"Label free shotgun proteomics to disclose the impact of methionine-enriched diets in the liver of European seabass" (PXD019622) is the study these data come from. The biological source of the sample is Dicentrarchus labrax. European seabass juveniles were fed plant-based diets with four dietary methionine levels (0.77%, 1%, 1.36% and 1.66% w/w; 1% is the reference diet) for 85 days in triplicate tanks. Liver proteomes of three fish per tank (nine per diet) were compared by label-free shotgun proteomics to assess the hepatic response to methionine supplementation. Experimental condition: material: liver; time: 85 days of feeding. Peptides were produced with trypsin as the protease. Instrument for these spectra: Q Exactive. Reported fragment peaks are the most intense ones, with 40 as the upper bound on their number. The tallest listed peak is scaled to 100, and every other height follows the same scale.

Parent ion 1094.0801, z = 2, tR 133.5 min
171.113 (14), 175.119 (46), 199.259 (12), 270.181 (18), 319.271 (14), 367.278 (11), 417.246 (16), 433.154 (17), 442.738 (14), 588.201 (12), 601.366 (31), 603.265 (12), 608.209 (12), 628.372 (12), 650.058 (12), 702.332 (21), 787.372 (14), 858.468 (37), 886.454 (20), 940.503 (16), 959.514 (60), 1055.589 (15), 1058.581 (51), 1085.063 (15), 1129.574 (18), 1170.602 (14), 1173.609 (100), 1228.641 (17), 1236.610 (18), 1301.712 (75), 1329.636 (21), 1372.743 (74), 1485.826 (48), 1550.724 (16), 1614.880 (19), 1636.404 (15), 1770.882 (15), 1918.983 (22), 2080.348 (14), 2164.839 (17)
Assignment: GLVSSEELAKDVTGAEALLER
Probability correct: 99%
Next best: none in contention
Modified residues: none
Calculated mass: 2186.1430 Da
From protein: Spectrin alpha chain, non-erythrocytic 1 (sptan1, A0A8C4ER16)
Protein's organism: Dicentrarchus labrax
Observed mass: 2186.146 Da
Matched peaks: {"1173.609": "y11+", "1301.712": "y12+", "1372.743": "y13+", "959.514": "y9+", "1058.581": "y10+", "1485.826": "y14+", "175.119": "y1+", "858.468": "y8+", "601.366": "y5+", "702.332": "b7+", "886.454": "b9+", "1614.880": "y15+", "270.181": "b3+", "1129.574": "b11+", "433.154": "int SSEE", "1228.641": "b12+", "417.246": "y3+", "1085.063": "precursor-H2O++", "171.113": "b2+"}